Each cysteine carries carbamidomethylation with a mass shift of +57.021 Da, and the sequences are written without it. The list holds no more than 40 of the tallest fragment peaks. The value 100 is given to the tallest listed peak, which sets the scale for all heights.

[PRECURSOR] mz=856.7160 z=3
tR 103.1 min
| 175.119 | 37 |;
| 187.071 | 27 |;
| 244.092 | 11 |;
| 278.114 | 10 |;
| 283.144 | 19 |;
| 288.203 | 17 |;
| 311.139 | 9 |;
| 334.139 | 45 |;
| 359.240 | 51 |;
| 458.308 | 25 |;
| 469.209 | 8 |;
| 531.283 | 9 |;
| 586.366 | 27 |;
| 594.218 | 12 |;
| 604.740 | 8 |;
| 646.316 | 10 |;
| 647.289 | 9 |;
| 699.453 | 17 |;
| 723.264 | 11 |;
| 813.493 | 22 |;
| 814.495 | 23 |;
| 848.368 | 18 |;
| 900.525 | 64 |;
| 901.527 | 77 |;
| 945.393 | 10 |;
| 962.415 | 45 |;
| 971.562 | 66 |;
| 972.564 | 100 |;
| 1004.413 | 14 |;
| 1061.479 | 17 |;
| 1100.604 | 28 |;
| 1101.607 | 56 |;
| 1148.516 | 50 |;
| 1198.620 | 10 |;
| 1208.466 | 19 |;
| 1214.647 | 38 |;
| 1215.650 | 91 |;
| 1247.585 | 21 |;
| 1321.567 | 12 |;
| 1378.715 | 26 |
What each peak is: {"175.119": "y1", "531.283": "y4", "646.316": "y5", "848.368": "y7", "962.415": "y8", "1061.479": "y9", "1148.516": "y10", "1247.585": "y11", "1004.413": "b9", "1208.466": "b11", "604.740": "b11²⁺", "1321.567": "b12", "945.393": "y8-NH3"}
Peptide call: YMN(+0.98)GHSDVVM(+15.99)GLVSVNSDDLNER (confidence 80%); or another sequence or form (confidence 20%)

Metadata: The origin of the sample is Rattus norvegicus. Conditions of this sample: strain: Sprague-Dawley; material: liver; treatment: none (standard diet alone); dose: 0 mg/kg body weight; medium: standard diet; time: 12 weeks. Enzyme used for proteolysis: trypsin. Tandem mass spectra were obtained on Q Exactive by means of HCD fragmentation.